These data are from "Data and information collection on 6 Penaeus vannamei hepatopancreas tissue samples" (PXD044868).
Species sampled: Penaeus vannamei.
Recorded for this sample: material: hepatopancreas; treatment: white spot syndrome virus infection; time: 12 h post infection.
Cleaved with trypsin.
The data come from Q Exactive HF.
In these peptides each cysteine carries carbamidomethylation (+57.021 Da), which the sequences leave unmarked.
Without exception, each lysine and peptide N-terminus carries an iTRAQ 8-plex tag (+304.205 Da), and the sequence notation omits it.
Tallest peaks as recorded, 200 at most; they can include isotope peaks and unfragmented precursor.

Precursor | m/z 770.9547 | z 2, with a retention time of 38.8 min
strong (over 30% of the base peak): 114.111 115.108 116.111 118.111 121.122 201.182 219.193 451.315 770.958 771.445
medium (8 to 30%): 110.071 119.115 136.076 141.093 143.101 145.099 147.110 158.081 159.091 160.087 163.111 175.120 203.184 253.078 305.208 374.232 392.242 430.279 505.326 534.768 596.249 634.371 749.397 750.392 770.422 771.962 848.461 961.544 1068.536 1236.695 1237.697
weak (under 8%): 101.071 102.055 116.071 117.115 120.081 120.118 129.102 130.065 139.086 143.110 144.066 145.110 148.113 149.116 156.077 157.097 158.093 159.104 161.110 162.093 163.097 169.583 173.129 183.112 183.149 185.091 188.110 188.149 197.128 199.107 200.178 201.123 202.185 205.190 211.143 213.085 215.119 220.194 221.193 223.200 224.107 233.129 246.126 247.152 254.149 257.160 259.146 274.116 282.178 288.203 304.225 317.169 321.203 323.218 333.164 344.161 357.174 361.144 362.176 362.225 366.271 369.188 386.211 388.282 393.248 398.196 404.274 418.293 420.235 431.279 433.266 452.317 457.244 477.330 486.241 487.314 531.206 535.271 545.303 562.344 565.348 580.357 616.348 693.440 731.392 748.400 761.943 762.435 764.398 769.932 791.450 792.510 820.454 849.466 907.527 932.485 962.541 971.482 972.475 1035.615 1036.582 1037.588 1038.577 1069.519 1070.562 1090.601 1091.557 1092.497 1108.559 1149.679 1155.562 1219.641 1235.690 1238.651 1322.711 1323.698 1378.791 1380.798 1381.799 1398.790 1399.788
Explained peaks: 451.315 y1, 580.357 y2, 693.440 y3, 792.510 y4, 907.527 y5, 1036.582 y6, 392.242 b1, 505.326 b2, 634.371 b3, 749.397 b4, 848.461 b5, 961.544 b6, 562.344 y2-H2O, 487.314 b2-H2O, 731.392 b4-H2O, 477.330 a2, 761.943 precursor-H2O²⁺, 762.435 precursor-NH3²⁺, 102.055 imm(E), 305.208 cleaved tag, 114.111 reporter, 115.108 reporter, 116.111 reporter, 117.115 reporter, 118.111 reporter, 119.115 reporter, 120.118 reporter, 121.122 reporter, 393.248 b1 iso1, 452.317 y1 iso1, 849.466 b5 iso1, 962.541 b6 iso1, 1037.588 y6 iso1
Candidate sequences:
* SIEDVIEK: 0.99
Theoretical neutral mass: 1539.8969 Da
Share of listed intensity explained: 43%
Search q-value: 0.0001
Termini: one end was not made by the enzyme
Order not fixed by the main ion series: none